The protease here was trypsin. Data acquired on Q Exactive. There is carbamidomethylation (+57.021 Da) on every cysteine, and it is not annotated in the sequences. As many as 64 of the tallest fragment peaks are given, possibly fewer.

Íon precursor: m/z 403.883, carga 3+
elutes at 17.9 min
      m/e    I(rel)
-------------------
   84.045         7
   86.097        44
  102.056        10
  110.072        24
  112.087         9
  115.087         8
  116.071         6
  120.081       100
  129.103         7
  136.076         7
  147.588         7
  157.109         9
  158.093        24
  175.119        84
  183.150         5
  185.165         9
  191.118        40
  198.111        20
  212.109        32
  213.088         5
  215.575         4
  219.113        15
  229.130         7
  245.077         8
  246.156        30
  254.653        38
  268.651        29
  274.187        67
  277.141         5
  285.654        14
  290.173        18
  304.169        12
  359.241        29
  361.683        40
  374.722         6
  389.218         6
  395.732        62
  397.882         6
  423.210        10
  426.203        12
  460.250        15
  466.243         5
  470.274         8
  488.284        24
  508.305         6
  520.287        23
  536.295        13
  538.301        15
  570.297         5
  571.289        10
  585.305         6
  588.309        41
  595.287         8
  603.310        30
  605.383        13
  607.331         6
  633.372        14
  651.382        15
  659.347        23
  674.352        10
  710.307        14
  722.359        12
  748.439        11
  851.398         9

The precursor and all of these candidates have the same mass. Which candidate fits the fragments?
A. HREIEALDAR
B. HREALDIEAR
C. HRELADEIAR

HRELADEIAR, option C.

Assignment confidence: 99%
Peaks accounted for: {"E-H2O immonium": 84.045, "L/I immonium": 86.097, "E immonium": 102.056, "H immonium": 110.072, "R-NH3 immonium": 112.087, "b2++": 147.588, "y1-H2O": 157.109, "y1-NH3": 158.093, "y1": 175.119, "b3++": 212.109, "y2-NH3": 229.130, "int(DE)": 245.077, "y2": 246.156, "b4++": 268.651, "b2-NH3": 277.141, "b5++": 304.169, "y3": 359.241, "b6++": 361.683, "parent-H2O+++": 397.882, "b3": 423.210, "b7++": 426.203, "y4-H2O": 470.274, "y4": 488.284, "b4": 536.295, "y5-H2O": 585.305, "y5": 603.310, "b5": 607.331, "y6": 674.352, "b6": 722.359, "b7": 851.398}